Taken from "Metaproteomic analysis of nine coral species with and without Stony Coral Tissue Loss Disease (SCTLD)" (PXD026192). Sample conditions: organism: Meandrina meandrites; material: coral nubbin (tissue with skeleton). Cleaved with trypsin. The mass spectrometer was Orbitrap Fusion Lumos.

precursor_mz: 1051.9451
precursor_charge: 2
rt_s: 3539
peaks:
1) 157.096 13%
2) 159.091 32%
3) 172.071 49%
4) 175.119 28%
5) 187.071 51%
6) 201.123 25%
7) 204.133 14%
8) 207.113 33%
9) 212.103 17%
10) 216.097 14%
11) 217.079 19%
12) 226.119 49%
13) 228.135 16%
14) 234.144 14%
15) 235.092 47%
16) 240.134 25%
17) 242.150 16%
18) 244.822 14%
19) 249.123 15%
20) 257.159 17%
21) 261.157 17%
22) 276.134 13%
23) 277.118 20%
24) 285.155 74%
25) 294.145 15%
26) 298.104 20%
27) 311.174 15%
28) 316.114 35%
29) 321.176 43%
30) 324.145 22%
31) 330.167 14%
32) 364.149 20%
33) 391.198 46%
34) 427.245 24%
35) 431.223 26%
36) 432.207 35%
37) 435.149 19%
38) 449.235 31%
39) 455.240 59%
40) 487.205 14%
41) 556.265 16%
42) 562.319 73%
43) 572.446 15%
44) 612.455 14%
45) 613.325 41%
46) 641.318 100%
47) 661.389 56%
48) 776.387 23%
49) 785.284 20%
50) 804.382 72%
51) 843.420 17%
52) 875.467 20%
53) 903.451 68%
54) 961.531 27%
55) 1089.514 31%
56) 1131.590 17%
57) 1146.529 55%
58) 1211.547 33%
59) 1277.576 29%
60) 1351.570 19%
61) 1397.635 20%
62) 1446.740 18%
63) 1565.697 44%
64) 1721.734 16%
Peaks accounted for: 235.092 y2 | 455.240 b4 | 641.318 b5 | 804.382 b6 | 903.451 b7 | 1089.514 b9 | 1146.529 b10 | 1277.576 b11 | 1721.734 b15 | 217.079 y2-H2O | 364.149 y3-H2O | 427.245 a4 | 613.325 a5 | 776.387 a6 | 298.104 int(EEG-H2O) | 316.114 int(EEG) | 487.205 int(HWY) | 159.091 imm W
Possible identities:
* AFVHWYVGEGMEEGEFSE	99%
Precursor mass error: +1.4 ppm | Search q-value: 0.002 | Measured neutral mass: 2101.876 Da | Termini: one end was not made by the enzyme